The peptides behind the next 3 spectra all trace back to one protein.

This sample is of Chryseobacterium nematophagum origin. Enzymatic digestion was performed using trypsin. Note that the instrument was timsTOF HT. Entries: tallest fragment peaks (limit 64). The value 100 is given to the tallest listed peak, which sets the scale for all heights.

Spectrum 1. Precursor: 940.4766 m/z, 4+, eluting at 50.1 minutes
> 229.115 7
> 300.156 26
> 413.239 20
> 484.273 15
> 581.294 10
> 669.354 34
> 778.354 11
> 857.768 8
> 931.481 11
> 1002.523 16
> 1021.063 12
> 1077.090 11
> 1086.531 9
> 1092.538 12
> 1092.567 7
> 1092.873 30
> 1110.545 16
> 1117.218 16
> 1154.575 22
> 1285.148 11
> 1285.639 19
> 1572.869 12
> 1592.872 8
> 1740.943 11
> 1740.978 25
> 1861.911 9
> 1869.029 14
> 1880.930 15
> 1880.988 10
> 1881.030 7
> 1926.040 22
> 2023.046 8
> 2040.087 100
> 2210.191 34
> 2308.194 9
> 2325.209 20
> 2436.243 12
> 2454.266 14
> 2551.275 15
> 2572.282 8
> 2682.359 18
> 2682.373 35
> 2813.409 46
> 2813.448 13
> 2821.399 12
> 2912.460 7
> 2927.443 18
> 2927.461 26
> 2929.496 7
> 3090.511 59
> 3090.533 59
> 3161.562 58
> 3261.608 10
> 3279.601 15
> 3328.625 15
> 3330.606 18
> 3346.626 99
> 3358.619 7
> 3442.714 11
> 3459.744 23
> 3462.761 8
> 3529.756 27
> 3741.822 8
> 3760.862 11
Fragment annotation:
1572.869: y(14)
1740.943: y(16)
1869.029: y(18)
1926.040: y(19)
2040.087: y(20)
1077.090: y(21)(2+)
2210.191: y(22)
2325.209: y(23)
2454.266: y(24)
1285.148: y(25)(2+)
2682.373: y(26)
2813.409: y(27)
2927.461: y(28)
3090.511: y(29)
3161.562: y(30)
1092.538: y(31)(3+)
3346.626: y(32)
3459.744: y(33)
229.115: b(2)
300.156: b(3)
413.239: b(4)
484.273: b(5)
669.354: b(7)
2023.046: y(20)-17
2308.194: y(23)-17
2436.243: y(24)-18
2551.275: y(25)-18
3328.625: y(32)-18
3442.714: y(33)-17
581.294: b(6)-17
1092.873: y(31)(3+) M+1
1285.639: y(25)(2+) M+1
Top candidate: DLALANAYNMIDEDGINGGAPAKLEATKDISNNALR (99%)

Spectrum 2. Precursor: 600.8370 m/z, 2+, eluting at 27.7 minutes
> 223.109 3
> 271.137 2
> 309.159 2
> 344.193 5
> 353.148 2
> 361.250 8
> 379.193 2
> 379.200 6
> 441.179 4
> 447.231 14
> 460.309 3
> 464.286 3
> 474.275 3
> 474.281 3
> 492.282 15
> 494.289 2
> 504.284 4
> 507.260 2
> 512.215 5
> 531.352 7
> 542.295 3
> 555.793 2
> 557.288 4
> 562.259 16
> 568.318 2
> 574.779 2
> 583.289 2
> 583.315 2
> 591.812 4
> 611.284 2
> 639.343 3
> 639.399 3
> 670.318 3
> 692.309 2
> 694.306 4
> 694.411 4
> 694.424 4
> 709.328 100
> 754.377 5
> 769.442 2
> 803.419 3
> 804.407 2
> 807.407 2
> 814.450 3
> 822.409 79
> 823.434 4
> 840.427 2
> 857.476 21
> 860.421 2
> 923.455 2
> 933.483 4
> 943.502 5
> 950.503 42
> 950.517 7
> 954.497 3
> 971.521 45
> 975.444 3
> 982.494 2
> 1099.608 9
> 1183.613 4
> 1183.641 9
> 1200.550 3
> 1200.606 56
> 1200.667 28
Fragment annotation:
361.250: y(3)
460.309: y(4)
531.352: y(5)
694.411: y(6)
857.476: y(7)
971.521: y(8)
1099.608: y(9)
344.193: b(3)
507.260: b(4)
670.318: b(5)
840.427: b(7)
954.497: y(8)-17
822.409: b(7)-18
923.455: b(8)-18
1200.667: parent
441.179: int. NYY
512.215: int. NYYA
Top candidate: TKNYYAVTLK (99%)
Another precursor seems to contribute: SYKIFDQSGR [z=2] - b(3) 379.200, y(4) 447.231, b(4) 492.282, y(5) 562.259, y(6) 709.328, b(6) 754.377, y(8) 950.503

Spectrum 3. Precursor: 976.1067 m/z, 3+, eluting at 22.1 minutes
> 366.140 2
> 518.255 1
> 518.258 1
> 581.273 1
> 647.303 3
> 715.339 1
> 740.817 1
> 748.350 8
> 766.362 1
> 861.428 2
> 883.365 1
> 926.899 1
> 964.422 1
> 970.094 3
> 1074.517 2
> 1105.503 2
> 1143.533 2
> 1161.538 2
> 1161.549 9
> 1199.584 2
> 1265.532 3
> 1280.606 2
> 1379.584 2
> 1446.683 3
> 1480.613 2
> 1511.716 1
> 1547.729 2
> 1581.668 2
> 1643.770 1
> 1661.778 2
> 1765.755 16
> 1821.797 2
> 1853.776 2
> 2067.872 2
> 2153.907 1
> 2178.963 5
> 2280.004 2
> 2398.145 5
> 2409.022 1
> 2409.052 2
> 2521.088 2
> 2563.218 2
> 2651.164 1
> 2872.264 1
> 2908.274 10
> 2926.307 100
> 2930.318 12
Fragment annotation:
518.258: y(4)
647.303: y(5)
748.350: y(6)
861.428: y(7)
1105.503: y(9)
1265.532: y(10)
1379.584: y(11)
1480.613: y(12)
740.817: y(12)(2+)
1581.668: y(13)
1765.755: y(15)
926.899: y(16)(2+)
2067.872: y(19)
1074.517: b(11)
1161.549: b(12)
581.273: b(12)(2+)
1446.683: b(15)
1547.729: b(16)
1661.778: b(17)
1821.797: b(18)
2178.963: b(21)
2280.004: b(22)
2409.052: b(23)
2651.164: b(25)
1143.533: b(12)-18
715.339: b(15)-17(2+)
1643.770: b(17)-18
970.094: parent-18(3+)
2926.307: parent
Top candidate: TKINNNSSGSASPSTTNC[Carbamidomethyl]EDITENQEK (99%)

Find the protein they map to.
Streptolysin O (D1632_04105, A0A3M7LGB3).

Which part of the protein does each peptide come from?
TKINNNSSGSASPSTTNCEDITENQEK (50-76), TKNYYAVTLK (209-218), DLALANAYNMIDEDGINGGAPAKLEATKDISNNALR (490-525).

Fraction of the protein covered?
That is 73 of 531 residues, so 14%.